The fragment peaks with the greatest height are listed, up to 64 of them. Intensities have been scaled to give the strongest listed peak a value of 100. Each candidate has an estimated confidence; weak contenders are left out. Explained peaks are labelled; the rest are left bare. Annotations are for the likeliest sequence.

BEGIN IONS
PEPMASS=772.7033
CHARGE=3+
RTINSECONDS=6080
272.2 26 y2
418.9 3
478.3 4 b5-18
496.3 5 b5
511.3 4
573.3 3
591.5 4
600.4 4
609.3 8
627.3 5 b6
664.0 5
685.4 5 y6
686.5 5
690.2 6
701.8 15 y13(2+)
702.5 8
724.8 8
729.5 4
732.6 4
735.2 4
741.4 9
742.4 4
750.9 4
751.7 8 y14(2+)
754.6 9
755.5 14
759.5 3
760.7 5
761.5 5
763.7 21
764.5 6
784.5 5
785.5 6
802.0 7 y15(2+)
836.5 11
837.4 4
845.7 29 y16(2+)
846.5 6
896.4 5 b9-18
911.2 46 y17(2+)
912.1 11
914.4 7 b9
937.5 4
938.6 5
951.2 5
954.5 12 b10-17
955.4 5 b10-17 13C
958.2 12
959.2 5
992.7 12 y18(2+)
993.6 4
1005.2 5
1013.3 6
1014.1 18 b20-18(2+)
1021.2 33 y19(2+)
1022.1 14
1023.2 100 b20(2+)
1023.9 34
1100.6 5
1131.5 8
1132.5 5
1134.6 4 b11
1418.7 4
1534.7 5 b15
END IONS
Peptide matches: {"SGMGYMSTVGYTGIEPGIKDPR": "secure, 99%"}
PTMs: none
Molecular formula: C100H158N26O33S2
Mass error: -2.0 ppm
Explained intensity: 53%
Bond coverage: 11 of 21
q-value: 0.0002
Order not shown by the fragments: S1-M3, G10-Y11, T12-E15, G17-D20, P21-R22

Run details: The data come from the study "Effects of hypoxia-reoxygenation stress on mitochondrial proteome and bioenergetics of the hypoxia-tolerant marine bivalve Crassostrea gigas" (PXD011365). Derived from Magallana gigas. Recorded for this sample: material: gill mitochondria; extract: phosphoprotein-enriched mitochondrial proteins. Protease used: trypsin. Precursors were fragmented using CID. Fragment tolerance: 0.5 m/z.